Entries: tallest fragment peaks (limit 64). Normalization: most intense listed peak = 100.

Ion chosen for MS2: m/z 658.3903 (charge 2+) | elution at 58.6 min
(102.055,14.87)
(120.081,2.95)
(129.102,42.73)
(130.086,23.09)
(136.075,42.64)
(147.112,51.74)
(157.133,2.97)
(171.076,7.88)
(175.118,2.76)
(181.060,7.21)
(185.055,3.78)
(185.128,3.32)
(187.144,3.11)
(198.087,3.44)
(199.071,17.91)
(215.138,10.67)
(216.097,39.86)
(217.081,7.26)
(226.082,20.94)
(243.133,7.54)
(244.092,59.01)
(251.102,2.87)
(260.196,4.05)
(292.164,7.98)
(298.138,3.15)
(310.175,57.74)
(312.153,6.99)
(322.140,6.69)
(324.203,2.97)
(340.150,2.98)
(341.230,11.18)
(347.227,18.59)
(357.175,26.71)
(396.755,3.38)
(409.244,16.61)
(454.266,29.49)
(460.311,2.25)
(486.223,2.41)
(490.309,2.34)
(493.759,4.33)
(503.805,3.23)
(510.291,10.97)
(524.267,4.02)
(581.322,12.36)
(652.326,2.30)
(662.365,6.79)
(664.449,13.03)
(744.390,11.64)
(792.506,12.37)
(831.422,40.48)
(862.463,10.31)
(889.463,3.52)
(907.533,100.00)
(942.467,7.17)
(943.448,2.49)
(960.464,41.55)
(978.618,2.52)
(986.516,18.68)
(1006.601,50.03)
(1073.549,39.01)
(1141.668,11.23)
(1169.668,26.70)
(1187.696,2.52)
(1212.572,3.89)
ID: ALRLPLQDVYK (0.99)
Matched intensity: 64% | Cleavages seen: 8 of 10 | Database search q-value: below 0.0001
Labelled peaks:
y1-H2O: 129.102
y1-NH3: 130.086
immonium Y: 136.075
y1: 147.112
a2: 157.133
b2: 185.128
int(QD-CO): 216.097
int(QD): 244.092
y2-H2O: 292.164
y2: 310.175
b3-NH3: 324.203
b3: 341.230
int(LQD): 357.175
b7^2: 396.755
y3: 409.244
b8^2: 454.266
b9^2: 503.805
y4: 524.267
y5: 652.326
b6: 664.449
b7: 792.506
y7: 862.463
b8: 907.533
b9: 1006.601
a10: 1141.668
b10: 1169.668

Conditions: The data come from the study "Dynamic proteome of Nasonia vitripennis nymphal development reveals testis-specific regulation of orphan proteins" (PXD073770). Source species: Nasonia vitripennis. For digestion, trypsin was used. Spectra from Q Exactive HF.